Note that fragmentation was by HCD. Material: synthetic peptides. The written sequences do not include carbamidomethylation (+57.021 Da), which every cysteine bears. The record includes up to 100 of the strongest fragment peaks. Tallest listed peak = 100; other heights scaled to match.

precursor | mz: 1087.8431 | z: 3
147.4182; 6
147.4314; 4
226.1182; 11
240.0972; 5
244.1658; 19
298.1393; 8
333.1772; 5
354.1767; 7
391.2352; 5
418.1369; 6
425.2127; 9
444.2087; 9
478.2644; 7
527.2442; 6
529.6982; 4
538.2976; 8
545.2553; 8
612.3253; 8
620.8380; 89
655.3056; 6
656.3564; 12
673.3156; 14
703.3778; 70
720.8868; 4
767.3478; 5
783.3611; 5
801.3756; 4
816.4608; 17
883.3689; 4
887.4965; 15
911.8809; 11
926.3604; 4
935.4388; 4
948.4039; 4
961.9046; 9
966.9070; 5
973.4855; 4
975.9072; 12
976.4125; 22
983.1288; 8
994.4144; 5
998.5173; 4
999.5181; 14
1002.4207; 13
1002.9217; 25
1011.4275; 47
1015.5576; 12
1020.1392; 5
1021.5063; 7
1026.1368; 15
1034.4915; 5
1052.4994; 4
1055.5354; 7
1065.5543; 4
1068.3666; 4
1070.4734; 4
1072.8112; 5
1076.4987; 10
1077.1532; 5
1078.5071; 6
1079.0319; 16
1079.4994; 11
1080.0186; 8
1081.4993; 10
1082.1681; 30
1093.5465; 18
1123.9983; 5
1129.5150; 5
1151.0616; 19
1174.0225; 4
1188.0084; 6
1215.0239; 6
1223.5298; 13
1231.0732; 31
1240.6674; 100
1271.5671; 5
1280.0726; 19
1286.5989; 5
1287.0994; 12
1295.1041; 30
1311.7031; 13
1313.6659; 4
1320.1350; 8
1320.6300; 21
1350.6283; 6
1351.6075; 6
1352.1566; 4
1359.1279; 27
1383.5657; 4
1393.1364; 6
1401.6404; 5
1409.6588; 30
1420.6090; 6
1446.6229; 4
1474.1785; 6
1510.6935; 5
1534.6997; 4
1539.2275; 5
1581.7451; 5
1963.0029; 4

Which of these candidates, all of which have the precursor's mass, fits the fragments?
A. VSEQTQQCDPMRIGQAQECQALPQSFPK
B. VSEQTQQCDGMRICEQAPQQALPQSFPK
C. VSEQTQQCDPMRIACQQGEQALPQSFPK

B, sequence VSEQTQQCDGMRICEQAPQQALPQSFPK. Match counts for b and y ions: 22 for A, 29 for B and 23 for C.

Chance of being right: 0.99
Peaks accounted for:
m/z 226.12: int PQ
m/z 244.17: y2
m/z 298.14: b3-H2O
m/z 354.18: int PQQ
m/z 391.24: y3
m/z 418.14: int CEQ
m/z 425.21: int QAPQ
m/z 444.21: b4
m/z 478.26: y4
m/z 527.24: b5-H2O
m/z 538.30: int PQQAL
m/z 545.26: b5
m/z 612.33: y11-NH3++
m/z 620.84: y11++
m/z 655.31: b6-H2O
m/z 656.36: y12++
m/z 673.32: b6
m/z 703.38: y6
m/z 767.35: b13++
m/z 783.36: b7-H2O
m/z 801.38: b7
m/z 816.46: y7
m/z 887.50: y8
m/z 911.88: b15++
m/z 966.91: b16-H2O++
m/z 975.91: b16++
m/z 976.41: b16++ 13C
m/z 999.52: y17++
m/z 1002.42: b17-H2O++
m/z 1002.92: b17-NH3++
m/z 1011.43: b17++
m/z 1015.56: y9
m/z 1082.17: p-NH3+++
m/z 1093.55: y19++
m/z 1151.06: y20++
m/z 1188.01: b20++
m/z 1215.02: b21-NH3++
m/z 1223.53: b21++
m/z 1231.07: y21++
m/z 1240.67: y11
m/z 1271.57: b22-NH3++
m/z 1280.07: b22++
m/z 1286.60: y22-NH3++
m/z 1287.10: y22-NH3++ 13C
m/z 1295.10: y22++
m/z 1311.70: y12
m/z 1350.63: y23-NH3++
m/z 1359.13: y23++
m/z 1409.66: y24++